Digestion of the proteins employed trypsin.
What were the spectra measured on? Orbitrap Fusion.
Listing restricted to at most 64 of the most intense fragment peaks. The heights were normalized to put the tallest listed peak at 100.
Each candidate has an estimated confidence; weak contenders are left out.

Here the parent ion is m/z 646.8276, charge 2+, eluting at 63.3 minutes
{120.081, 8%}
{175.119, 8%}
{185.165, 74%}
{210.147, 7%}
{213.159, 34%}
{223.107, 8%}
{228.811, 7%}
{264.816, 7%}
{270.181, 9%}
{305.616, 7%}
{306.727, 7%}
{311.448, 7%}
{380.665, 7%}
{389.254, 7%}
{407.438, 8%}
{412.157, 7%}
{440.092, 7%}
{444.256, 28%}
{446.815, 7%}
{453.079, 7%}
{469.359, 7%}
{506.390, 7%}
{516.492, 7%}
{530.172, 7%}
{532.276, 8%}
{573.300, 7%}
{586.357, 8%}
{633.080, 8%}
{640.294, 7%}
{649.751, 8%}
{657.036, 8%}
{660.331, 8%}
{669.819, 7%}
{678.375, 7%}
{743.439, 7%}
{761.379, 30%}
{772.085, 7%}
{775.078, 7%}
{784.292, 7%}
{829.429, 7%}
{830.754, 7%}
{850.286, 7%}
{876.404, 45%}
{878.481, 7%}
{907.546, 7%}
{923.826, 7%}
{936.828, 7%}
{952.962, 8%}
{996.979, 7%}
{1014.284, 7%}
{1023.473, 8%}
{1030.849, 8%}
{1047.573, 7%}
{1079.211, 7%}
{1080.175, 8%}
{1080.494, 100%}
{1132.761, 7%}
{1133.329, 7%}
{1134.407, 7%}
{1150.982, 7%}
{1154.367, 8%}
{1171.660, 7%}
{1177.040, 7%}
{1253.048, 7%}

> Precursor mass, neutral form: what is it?
1291.641 Da [(m/z − 1.00728) × 2].

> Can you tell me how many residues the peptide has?
Its length is 12 residues.

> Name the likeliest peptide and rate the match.
LVGFDTSEPTAR
Confidence in the match: very strong, 99%

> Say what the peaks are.
F immonium (120.08); y1+ (175.12); a2+ (185.17); b2+ (213.16); b3+ (270.18); y4+ (444.26); b5+ (532.28); y5+ (573.30); y6+ (660.33); y7+ (761.38); y8+ (876.40); y9+ (1023.47); y10+ (1080.49)

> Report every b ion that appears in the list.
b2, b3 and b5.

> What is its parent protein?
Glycerol-3-phosphate dehydrogenase [NAD(+)] (A0A0B5KYA7), residues 226 to 237; number of other genes with the same peptide: 1.

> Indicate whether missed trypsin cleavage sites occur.
No missed cleavages.